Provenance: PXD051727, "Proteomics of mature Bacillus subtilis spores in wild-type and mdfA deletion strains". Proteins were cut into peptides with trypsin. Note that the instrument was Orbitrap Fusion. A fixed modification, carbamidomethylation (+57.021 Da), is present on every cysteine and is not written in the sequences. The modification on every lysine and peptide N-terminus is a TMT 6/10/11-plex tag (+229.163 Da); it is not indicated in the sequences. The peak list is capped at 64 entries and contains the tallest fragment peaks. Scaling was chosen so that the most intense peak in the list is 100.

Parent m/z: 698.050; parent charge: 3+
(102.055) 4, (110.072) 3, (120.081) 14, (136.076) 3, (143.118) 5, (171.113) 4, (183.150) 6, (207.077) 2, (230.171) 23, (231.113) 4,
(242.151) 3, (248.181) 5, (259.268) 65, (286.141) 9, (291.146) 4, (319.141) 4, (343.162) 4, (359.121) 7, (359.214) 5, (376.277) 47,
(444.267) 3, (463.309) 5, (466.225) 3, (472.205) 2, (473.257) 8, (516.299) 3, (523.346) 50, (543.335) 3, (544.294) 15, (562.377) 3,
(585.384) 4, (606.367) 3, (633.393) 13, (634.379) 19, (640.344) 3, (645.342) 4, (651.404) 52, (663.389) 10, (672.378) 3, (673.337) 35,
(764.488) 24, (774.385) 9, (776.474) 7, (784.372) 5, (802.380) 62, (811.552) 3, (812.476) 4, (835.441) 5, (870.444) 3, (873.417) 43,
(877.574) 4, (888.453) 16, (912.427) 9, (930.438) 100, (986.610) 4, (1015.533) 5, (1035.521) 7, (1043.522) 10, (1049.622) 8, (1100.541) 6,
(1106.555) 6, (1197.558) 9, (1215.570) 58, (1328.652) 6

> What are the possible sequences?
ENAEEAGLGDLIQFK (confidence 99%)

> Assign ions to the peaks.
102.06 [E immonium]; 120.08 [F immonium]; 143.12 [internal-GL-CO]; 171.11 [internal-GL]; 230.17 [intact tag]; 242.15 [internal-IQ]; 286.14 [internal-LGD]; 343.16 [internal-GLGD]; 359.21 [b1]; 376.28 [y1]; 473.26 [b2]; 516.30 [a3]; 523.35 [y2]; 544.29 [b3]; 633.39 [y3-H2O]; 634.38 [y3-NH3]; 645.34 [a4]; 651.40 [y3]; 673.34 [b4]; 764.49 [y4]; 774.39 [a5]; 784.37 [b5-H2O]; 802.38 [b5]; 873.42 [b6]; 877.57 [y5]; 912.43 [b7-H2O]; 930.44 [b7]; 1015.53 [a8]; 1043.52 [b8]; 1049.62 [y7]; 1100.54 [b9]; 1197.56 [b10-H2O]; 1215.57 [b10]; 1328.65 [b11]
Probable co-eluting peptide: VDVESEFAPIIGTEK (3+), giving 444.27 [b2]; 543.34 [b3]; 606.37 [y3]; 663.39 [y4]; 672.38 [b4]; 776.47 [y5]; 888.45 [b6]; 986.61 [y7]; 1035.52 [b7]; 1106.56 [b8]